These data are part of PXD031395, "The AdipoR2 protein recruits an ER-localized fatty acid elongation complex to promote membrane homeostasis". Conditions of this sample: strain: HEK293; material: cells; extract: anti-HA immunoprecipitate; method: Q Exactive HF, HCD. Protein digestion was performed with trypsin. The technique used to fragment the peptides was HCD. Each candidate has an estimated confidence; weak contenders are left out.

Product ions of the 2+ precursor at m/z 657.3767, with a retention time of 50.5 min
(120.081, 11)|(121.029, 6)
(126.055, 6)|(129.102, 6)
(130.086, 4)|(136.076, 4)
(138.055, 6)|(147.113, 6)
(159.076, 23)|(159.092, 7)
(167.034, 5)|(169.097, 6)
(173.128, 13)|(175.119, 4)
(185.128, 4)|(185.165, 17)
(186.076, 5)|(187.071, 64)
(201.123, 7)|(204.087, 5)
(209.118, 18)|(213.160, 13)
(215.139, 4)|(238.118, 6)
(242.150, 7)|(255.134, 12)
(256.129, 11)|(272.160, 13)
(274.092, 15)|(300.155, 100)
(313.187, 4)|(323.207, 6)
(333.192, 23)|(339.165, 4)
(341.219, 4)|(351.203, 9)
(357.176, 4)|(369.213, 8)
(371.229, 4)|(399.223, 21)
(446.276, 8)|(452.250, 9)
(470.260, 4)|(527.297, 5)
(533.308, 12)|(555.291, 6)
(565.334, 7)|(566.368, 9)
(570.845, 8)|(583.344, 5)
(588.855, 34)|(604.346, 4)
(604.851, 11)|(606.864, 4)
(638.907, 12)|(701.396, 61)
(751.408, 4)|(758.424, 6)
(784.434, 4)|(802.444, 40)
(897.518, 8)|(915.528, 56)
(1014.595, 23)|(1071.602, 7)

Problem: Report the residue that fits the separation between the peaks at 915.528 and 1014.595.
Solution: The observed gap, 99.067, agrees with the residue mass of valine (V), 99.068.

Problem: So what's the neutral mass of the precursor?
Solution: Multiplying (m/z − 1.00728) by 2 gives a neutral mass of 1312.739 Da.

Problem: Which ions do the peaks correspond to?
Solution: y1-H2O = 129.102, y1-NH3 = 130.086, y1 = 147.113, a2 = 159.076, imm W = 159.092, int PA = 169.097, int SL-CO = 173.128, int AL = 185.128, int LV-CO = 185.165, b2 = 187.071, int SL = 201.123, int LV = 213.160, int LT = 215.139, int PAS-H2O = 238.118, int PAS = 256.129, a3 = 272.160, b3 = 300.155, y2 = 333.192, y6++ = 351.203, int TPAS = 357.176, int PASL = 369.213, a4 = 371.229, b4 = 399.223, y3 = 446.276, y4 = 533.308, int PASLW = 555.291, y5 = 604.346, y6 = 701.396, y7-H2O = 784.434, y7 = 802.444, y8-H2O = 897.518, y8 = 915.528, y9 = 1014.595

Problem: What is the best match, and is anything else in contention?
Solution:
1) DALVLTPASLWK, probability 99%

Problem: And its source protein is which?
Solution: BPI fold-containing family B member 1 (BPIFB1, Q8TDL5, Homo sapiens), residues 466 to 477.